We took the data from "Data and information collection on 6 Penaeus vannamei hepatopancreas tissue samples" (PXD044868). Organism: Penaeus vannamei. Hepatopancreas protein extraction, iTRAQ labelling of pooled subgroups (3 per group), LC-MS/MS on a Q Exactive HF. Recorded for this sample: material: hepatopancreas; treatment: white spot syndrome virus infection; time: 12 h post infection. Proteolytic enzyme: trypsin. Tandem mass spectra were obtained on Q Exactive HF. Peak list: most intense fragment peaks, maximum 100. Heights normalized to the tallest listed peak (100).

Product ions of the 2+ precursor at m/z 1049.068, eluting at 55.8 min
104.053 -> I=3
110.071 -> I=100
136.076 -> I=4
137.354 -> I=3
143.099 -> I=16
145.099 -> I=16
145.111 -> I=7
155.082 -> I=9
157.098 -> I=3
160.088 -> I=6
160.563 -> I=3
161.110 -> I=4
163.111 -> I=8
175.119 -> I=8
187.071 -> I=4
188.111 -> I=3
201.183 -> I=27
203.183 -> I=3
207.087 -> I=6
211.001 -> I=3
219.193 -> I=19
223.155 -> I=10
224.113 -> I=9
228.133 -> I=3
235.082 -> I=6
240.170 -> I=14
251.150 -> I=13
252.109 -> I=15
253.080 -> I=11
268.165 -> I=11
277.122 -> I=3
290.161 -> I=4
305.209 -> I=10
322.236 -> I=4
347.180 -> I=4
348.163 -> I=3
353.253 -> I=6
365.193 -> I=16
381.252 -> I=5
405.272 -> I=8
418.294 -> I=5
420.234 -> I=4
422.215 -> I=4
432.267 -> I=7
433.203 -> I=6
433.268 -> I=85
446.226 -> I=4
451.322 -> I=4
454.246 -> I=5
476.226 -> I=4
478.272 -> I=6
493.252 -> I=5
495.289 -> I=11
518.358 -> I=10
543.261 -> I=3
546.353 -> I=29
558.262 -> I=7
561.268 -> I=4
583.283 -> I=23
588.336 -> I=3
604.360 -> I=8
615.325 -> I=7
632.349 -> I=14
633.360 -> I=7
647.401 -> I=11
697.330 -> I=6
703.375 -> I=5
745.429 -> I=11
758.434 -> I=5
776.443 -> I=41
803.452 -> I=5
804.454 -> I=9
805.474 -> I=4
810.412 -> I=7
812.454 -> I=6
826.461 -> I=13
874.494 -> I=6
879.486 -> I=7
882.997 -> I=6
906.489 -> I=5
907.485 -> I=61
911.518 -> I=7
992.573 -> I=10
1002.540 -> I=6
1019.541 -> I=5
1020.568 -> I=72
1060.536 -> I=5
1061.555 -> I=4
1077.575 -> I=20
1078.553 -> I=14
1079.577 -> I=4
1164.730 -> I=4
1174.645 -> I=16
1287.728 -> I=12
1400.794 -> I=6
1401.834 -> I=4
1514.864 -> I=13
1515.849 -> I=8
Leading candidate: (itraq8)-QITEMLPGILNHLGAEG [confident]
Mods: an iTRAQ 8-plex tag on the N-terminus | Molecular formula: C85[13C]7H153N24[15N]O28S | Calculated mass: 2096.1243 Da | Cleavages seen: 13 of 16 | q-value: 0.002 | Protein: Transcription factor BTF3 (C7M84_019197, A0A3R7LS46) | Location: 95-111 | Protein's organism: Penaeus vannamei | Peptide ends: one end was not made by the enzyme
Assigned peaks: 104.053 is immonium M, 110.071 is immonium H, 155.082 is int(PG), 187.071 is y2-H2O+, 223.155 is int(HL-CO), 224.113 is int(NH-CO), 228.133 is int(LN), 251.150 is int(HL), 252.109 is int(NH), 268.165 is int(LPG), 365.193 is int(LNH), 381.252 is int(LPGI), 405.272 is a1+, 422.215 is int(NHLG), 433.268 is b1+, 446.226 is y5+, 495.289 is int(PGILN), 518.358 is a2+, 546.353 is b2+, 583.283 is y6+, 632.349 is int(PGILNH), 647.401 is b3+, 697.330 is y7+, 758.434 is b4-H2O+, 776.443 is b4+, 810.412 is y8+, 826.461 is b12++, 874.494 is b13-NH3++, 879.486 is a5+, 882.997 is b13++, 907.485 is b5+, 911.518 is b14++, 992.573 is a6+, 1002.540 is b6-H2O+, 1020.568 is b6+, 1060.536 is y11-NH3+, 1077.575 is y11+, 1174.645 is b8+, 1287.728 is b9+, 1400.794 is b10+, 1514.864 is b11+